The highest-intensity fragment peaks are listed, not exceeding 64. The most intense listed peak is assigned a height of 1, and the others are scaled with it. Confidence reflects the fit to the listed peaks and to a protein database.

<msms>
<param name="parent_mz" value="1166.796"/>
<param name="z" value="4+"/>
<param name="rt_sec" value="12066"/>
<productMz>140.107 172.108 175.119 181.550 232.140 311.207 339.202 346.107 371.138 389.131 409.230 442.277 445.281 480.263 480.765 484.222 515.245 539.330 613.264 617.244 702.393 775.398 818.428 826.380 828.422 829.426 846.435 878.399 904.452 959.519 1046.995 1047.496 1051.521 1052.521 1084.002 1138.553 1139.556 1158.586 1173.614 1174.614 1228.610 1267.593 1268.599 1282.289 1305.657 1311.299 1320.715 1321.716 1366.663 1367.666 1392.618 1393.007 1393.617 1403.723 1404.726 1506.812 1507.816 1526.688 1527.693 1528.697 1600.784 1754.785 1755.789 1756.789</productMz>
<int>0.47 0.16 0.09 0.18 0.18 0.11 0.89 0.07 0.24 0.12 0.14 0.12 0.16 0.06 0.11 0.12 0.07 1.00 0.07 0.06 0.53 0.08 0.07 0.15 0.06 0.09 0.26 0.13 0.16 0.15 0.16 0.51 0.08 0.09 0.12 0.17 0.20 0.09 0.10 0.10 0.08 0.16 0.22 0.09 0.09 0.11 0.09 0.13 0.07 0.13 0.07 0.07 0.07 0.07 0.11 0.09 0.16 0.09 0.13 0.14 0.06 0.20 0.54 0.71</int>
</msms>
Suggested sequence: (+42.01)-MDGSGPFSC(+57.02)PIC(+57.02)LEPLREPVTLPC(+57.02)GHNFC(+57.02)LAC(+57.02)LGALWPHR [tentative, 60%]
Precursor neutral mass: 4663.155 Da
Peak labels:
175.119  y1
346.107  b3
409.230  y3
1228.610  y31+++
1600.784  y13

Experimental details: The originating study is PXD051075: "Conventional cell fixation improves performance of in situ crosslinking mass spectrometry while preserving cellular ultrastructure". Species listed for the study: Escherichia coli and Homo sapiens. Sample details: strain: A549; material: cells; treatment: 4% formaldehyde fixation; dose: 1 mM labeling reagent; time: 30 min labeling; medium: Ham's F-12K with 10% FBS. Peptides were generated by digestion with trypsin. Mass spectrometer Orbitrap Eclipse, fragmentation HCD.